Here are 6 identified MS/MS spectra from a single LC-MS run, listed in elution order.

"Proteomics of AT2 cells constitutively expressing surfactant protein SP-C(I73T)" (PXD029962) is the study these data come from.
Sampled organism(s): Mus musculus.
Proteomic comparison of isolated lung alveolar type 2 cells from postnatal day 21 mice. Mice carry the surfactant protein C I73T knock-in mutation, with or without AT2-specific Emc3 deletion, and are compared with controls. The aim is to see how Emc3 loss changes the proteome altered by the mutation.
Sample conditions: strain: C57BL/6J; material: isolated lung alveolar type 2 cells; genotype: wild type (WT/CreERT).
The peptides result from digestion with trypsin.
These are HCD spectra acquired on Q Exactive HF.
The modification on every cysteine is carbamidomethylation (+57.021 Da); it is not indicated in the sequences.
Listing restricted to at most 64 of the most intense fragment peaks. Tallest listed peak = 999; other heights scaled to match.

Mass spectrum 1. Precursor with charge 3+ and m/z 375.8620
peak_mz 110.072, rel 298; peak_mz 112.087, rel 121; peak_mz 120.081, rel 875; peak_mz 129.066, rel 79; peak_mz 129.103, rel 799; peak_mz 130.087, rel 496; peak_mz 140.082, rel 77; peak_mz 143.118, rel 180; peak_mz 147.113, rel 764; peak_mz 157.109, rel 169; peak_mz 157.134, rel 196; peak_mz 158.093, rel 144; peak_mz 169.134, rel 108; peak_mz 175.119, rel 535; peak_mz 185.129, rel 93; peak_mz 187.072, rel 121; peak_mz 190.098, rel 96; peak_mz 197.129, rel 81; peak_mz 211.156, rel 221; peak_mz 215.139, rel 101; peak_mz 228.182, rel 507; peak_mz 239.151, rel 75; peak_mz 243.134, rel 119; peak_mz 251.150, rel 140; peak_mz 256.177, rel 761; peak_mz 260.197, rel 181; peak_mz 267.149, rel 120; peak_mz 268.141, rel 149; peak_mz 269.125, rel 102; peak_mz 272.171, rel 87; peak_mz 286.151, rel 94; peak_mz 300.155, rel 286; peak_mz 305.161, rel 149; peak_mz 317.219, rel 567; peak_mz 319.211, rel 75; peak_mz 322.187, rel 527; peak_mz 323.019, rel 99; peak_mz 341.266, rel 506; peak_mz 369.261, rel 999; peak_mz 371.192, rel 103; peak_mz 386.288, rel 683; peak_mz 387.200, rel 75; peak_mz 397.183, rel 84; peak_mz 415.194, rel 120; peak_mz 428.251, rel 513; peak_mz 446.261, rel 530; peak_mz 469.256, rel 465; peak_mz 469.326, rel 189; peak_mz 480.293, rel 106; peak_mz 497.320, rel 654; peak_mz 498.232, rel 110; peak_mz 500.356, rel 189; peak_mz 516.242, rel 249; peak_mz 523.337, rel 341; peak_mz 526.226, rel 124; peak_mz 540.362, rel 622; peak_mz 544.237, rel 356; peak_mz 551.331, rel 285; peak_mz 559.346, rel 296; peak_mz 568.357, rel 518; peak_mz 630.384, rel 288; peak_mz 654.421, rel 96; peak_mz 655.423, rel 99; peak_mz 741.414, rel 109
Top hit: EREELFFR
Assignment confidence: 99%
Calculated mass: 1124.5615 Da; Order not shown by the fragments: E1-R2
Identified fragments: 175.12 = y1 | 322.19 = y2 | 469.26 = y3 | 286.15 = b2 | 415.19 = b3 | 544.24 = b4 | 157.11 = y1-H2O | 158.09 = y1-NH3 | 305.16 = y2-NH3 | 268.14 = b2-H2O | 269.13 = b2-NH3 | 397.18 = b3-H2O | 526.23 = b4-H2O | 387.20 = a3 | 516.24 = a4 | 112.09 = imm(R-NH3) | 120.08 = imm(F)

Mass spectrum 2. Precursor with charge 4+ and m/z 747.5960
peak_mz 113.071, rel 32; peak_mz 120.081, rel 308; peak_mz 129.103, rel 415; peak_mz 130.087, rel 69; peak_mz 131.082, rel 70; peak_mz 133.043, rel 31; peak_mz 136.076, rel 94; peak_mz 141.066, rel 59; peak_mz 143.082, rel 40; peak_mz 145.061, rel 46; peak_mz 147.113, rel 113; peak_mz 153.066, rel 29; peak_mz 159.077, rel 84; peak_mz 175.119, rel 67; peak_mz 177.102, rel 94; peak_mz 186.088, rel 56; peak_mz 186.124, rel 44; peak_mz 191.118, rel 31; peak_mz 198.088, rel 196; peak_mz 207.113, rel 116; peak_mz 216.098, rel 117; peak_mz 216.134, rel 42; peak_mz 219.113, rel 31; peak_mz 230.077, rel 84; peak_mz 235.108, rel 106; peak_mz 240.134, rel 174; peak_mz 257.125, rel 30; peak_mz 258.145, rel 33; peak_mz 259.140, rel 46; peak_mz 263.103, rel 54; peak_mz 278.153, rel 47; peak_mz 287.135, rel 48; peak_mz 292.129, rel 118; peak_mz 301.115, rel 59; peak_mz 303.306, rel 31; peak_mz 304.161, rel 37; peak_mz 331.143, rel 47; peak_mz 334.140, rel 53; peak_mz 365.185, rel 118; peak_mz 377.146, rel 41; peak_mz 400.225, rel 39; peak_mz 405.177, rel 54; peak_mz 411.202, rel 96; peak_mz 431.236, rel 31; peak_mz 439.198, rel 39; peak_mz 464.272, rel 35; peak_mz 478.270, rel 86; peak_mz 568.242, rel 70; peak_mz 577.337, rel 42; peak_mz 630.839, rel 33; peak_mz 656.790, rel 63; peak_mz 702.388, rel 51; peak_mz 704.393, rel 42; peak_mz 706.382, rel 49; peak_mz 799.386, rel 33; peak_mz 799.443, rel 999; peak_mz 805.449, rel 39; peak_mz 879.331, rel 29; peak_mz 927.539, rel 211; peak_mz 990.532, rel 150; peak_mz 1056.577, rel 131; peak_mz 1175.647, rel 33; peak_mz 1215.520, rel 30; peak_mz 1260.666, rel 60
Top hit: ASGAFDNAAMSKECQDEGKGQVEVLSMK
Assignment confidence: 90%
Calculated mass: 2986.3471 Da; Order not shown by the fragments: A1-S2, F5-E17, G18-K19, G20-Q21
Identified fragments: 147.11 = y1 | 278.15 = y2 | 365.19 = y3 | 478.27 = y4 | 577.34 = y5 | 706.38 = y6 | 805.45 = y7 | 990.53 = y9 | 1175.65 = y11 | 159.08 = b2 | 216.10 = b3 | 287.14 = b4 | 129.10 = y1-H2O | 130.09 = y1-NH3 | 141.07 = b2-H2O | 198.09 = b3-H2O | 131.08 = a2 | 259.14 = a4 | 257.13 = NAA internal | 301.12 = DNA internal | 334.14 = AFD internal | 377.15 = FDN internal | 120.08 = imm(F) | 133.04 = imm(C(cam))

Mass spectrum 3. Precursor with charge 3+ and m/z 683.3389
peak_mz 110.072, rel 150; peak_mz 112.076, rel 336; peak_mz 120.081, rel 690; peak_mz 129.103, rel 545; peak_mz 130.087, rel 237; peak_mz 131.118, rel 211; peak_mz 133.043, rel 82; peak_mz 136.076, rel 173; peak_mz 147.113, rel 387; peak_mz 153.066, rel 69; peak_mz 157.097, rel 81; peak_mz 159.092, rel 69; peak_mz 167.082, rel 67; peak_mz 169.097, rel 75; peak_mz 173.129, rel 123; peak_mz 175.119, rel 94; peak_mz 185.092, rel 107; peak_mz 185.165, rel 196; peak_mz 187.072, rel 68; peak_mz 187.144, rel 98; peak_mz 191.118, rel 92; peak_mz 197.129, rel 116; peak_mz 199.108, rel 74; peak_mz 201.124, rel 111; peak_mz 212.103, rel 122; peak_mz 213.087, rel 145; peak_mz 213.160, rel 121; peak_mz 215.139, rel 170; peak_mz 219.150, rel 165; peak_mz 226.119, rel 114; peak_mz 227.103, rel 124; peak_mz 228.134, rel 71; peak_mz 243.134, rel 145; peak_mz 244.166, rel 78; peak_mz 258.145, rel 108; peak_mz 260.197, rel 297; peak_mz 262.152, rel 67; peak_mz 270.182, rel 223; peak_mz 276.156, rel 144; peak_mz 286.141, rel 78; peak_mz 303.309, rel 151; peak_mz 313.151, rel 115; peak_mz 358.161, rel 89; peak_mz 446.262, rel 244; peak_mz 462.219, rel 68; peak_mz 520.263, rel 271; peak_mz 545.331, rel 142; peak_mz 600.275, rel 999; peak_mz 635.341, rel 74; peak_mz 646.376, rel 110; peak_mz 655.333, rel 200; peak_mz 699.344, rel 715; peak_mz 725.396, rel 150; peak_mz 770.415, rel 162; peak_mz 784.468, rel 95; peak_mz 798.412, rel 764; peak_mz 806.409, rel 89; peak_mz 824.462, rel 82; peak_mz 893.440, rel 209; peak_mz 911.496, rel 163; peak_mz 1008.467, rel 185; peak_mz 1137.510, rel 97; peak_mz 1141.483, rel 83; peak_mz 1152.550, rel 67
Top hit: DRNVDVVLEDSCTVGEIK
Assignment confidence: 99%
Calculated mass: 2046.9892 Da; Order not shown by the fragments: D1-D5, G15-E16
Identified fragments: 147.11 = y1 | 260.20 = y2 | 446.26 = y4 | 545.33 = y5 | 646.38 = y6 | 806.41 = y7 | 893.44 = y8 | 1008.47 = y9 | 1137.51 = y10 | 600.28 = b5 | 699.34 = b6 | 798.41 = b7 | 911.50 = b8 | 129.10 = y1-H2O | 130.09 = y1-NH3 | 770.42 = a7 | 258.15 = TVG internal | 286.14 = VGE internal | 358.16 = LED internal | 133.04 = imm(C(cam))

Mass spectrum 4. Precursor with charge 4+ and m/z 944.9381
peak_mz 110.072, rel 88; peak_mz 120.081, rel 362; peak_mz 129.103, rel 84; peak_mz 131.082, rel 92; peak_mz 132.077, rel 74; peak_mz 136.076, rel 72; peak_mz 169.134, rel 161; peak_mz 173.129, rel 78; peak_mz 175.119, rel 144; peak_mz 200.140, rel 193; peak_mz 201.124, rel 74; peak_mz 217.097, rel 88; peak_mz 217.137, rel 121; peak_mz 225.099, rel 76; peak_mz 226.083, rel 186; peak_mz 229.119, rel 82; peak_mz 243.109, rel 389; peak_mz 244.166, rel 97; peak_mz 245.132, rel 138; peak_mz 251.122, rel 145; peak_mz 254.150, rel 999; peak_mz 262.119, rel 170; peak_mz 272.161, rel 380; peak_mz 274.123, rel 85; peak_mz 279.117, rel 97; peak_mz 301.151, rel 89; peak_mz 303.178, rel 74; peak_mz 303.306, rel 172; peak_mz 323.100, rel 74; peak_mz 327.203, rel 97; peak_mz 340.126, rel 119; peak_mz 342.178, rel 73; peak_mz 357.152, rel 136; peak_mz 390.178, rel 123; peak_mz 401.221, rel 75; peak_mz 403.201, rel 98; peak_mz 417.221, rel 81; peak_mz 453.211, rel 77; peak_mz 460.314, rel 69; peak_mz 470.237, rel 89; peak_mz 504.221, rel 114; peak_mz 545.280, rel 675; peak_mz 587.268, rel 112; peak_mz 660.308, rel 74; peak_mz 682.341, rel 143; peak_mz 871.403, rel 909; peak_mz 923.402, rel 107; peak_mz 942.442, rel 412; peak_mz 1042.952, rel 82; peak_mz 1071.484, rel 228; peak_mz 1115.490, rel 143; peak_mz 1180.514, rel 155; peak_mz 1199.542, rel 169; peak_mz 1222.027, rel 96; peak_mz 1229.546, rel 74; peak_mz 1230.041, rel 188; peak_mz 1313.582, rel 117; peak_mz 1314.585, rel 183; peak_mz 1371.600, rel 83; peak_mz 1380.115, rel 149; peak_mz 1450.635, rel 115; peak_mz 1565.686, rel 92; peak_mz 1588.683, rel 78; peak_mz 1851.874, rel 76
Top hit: ASIMFNQNINSVVEFCTEKNHNQEAPNDQNQR
Assignment confidence: 90%
Calculated mass: 3775.7067 Da; Order not shown by the fragments: A1-I3, F5-V12, V13-E14, F15-N20, P26-N27
Identified fragments: 175.12 = y1 | 303.18 = y2 | 417.22 = y3 | 545.28 = y4 | 660.31 = y5 | 871.40 = y7 | 942.44 = y8 | 1071.48 = y9 | 1199.54 = y10 | 1313.58 = y11 | 1450.64 = y12 | 1115.49 = y18 2+ | 1229.55 = y20 2+ | 272.16 = b3 | 403.20 = b4 | 254.15 = b3-H2O | 131.08 = a2 | 244.17 = a3 | 173.13 = SI-CO internal | 201.12 = SI internal | 217.14 = IM-CO internal | 229.12 = VE internal | 243.11 = NQ internal | 245.13 = IM internal | 251.12 = MF-CO internal | 262.12 = FN internal | 279.12 = MF internal | 301.15 = NSV internal | 342.18 = NIN internal | 357.15 = NQN internal | 390.18 = FNQ internal | 470.24 = NQNI internal | 504.22 = FNQN internal | 110.07 = imm(H) | 120.08 = imm(F) | 1230.04 = y20 2+ iso1 | 1314.59 = y11 iso1

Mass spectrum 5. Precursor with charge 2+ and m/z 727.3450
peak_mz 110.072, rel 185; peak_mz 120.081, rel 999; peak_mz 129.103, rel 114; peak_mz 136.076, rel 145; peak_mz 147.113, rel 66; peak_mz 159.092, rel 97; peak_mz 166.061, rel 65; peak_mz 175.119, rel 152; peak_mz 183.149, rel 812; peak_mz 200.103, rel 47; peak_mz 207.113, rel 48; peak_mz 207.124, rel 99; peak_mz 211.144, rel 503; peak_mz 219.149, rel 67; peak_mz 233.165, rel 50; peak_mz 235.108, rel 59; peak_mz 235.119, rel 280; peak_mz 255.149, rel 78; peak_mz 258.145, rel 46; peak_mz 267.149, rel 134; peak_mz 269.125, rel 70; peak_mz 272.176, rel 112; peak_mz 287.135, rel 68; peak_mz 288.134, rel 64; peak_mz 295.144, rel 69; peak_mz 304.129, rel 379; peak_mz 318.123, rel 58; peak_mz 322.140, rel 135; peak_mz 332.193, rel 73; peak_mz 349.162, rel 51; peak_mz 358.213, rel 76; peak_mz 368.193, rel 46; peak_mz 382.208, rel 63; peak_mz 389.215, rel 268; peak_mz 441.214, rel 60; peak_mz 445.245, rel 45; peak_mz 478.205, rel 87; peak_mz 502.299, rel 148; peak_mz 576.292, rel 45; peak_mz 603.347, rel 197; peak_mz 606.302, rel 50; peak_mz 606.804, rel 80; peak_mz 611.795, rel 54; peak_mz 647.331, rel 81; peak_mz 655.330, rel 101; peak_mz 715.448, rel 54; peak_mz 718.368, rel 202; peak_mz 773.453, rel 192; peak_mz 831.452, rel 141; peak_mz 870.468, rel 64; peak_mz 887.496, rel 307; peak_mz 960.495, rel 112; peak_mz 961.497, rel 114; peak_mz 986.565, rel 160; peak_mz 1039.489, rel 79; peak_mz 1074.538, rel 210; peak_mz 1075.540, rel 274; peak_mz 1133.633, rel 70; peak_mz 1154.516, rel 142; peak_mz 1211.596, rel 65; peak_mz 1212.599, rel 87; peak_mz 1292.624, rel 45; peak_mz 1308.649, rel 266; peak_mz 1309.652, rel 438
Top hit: WIDGCLEELYR
Assignment confidence: 90%
Calculated mass: 1452.6708 Da; Order not shown by the fragments: W1-I2, G4-Y10
Identified fragments: 175.12 = y1 | 1039.49 = y8 | 1154.52 = y9 | 272.18 = a2 | 136.08 = imm(Y) | 159.09 = imm(W)
Another precursor seems to contribute: SSFFVNGLTLGGQK (2+, m/z 727.89): 147.11 = y1 | 322.14 = b3 | 332.19 = y3 | 389.22 = y4 | 502.30 = y5 | 603.35 = y6 | 773.45 = y8 | 887.50 = y9 | 986.57 = y10 | 1133.63 = y11

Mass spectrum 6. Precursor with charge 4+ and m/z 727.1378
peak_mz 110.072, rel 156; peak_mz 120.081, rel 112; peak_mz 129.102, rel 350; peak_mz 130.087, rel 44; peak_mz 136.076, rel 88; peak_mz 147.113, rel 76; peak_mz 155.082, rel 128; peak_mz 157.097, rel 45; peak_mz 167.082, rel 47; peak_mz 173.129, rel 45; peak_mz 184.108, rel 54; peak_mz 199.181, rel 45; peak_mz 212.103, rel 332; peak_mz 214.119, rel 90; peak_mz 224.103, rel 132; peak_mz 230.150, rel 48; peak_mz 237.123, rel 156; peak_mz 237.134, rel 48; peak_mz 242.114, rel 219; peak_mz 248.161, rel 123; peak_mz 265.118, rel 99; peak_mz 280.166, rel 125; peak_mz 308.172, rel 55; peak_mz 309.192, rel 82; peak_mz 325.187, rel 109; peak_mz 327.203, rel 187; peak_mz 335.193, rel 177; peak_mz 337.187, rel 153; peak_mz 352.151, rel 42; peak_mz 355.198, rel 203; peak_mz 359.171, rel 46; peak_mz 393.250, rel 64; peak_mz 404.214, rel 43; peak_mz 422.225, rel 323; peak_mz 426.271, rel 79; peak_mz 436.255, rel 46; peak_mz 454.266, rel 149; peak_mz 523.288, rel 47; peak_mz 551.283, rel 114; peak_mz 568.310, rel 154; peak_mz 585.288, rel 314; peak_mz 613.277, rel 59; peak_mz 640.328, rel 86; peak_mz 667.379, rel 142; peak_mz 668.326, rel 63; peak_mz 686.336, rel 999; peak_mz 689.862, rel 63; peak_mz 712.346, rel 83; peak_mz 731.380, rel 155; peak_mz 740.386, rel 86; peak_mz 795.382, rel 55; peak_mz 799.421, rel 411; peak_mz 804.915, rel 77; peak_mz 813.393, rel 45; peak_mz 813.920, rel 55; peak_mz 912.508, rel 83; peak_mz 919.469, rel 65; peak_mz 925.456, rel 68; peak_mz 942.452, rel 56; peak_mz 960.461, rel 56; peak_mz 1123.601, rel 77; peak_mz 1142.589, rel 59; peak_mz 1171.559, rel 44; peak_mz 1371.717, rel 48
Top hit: GVPGSIVNVSSMVAHVTFPNLITYSSTK
Assignment confidence: 90%
Calculated mass: 2904.5055 Da; Order not shown by the fragments: G1-V2, P3-V16, T17-F18, P19-N20
Identified fragments: 147.11 = y1 | 248.16 = y2 | 335.19 = y3 | 422.23 = y4 | 585.29 = y5 | 686.34 = y6 | 799.42 = y7 | 912.51 = y8 | 1123.60 = y10 | 1371.72 = y12 | 157.10 = b2 | 130.09 = y1-NH3 | 230.15 = y2-H2O | 404.21 = y4-H2O | 668.33 = y6-H2O | 129.10 = a2 | 155.08 = PG internal | 184.11 = PN-CO internal | 212.10 = PN internal | 214.12 = VN internal | 224.10 = PGS-H2O internal | 237.12 = TY-CO internal | 237.13 = HV internal | 242.11 = PGS internal | 265.12 = TY internal | 308.17 = VAH internal | 325.19 = PNL internal | 327.20 = IVN internal | 352.15 = TYS internal | 355.20 = PGSI internal | 359.17 = FPN internal | 426.27 = IVNV internal | 454.27 = PGSIV internal | 568.31 = PGSIVN internal | 110.07 = imm(H) | 120.08 = imm(F) | 136.08 = imm(Y)